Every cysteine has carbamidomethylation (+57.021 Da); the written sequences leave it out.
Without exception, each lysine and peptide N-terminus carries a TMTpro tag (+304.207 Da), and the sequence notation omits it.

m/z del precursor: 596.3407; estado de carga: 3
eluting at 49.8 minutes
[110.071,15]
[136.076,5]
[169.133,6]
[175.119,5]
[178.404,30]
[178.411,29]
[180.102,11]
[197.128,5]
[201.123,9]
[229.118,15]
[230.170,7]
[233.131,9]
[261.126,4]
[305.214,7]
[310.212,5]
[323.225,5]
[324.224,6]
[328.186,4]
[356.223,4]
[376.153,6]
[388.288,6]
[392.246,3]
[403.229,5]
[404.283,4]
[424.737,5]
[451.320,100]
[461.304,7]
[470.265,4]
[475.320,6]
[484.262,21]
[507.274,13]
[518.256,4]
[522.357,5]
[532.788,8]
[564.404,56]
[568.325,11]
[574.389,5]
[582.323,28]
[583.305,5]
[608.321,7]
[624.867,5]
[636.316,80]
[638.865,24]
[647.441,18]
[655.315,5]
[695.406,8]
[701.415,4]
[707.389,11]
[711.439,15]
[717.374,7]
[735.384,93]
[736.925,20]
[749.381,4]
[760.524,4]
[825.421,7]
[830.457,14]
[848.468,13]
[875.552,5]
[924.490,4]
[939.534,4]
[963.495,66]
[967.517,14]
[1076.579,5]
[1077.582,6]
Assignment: SDEVIDLM[Oxidation]IK
Confidence: 99%
Other possibilities: none
PTMs: oxidation on M8; Elemental formula: C66[13C]14H137N13[15N]4O25S; Precursor mass error: -2.3 ppm; Explained intensity: 63%; Cleavages seen: 9 of 9; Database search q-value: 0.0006; Source protein: PHD finger protein 10 (PHF10, Q8WUB8); Protein's organism: Homo sapiens; Precursor neutral mass: 1786.000 Da; Stretches of unproven order: none
Explained peaks:
- internal EV-CO, 201.123
- internal EV, 229.118
- internal LM[Oxidation]-CO, 233.131
- internal LM[Oxidation], 261.126
- tag ion, 305.214
- y3-CH4SO 2+, 324.224
- internal VID, 328.186
- y3 2+, 356.223
- internal DLM[Oxidation], 376.153
- b1, 392.246
- y1, 451.320
- b2, 507.274
- y2, 564.404
- a3, 608.321
- b3, 636.316
- y3-CH4SO, 647.441
- a4, 707.389
- y3, 711.439
- b4-H2O, 717.374
- b4, 735.384
- y4-CH4SO, 760.524
- b5-H2O, 830.457
- b5, 848.468
- y5-CH4SO, 875.552
- b6, 963.495
- b7, 1076.579
- b7 isotope, 1077.582

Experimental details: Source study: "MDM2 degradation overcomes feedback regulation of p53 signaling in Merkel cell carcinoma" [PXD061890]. Taxon: Homo sapiens. Proteolysis: trypsin. The spectra come from Orbitrap Fusion Lumos, and fragmentation was by HCD.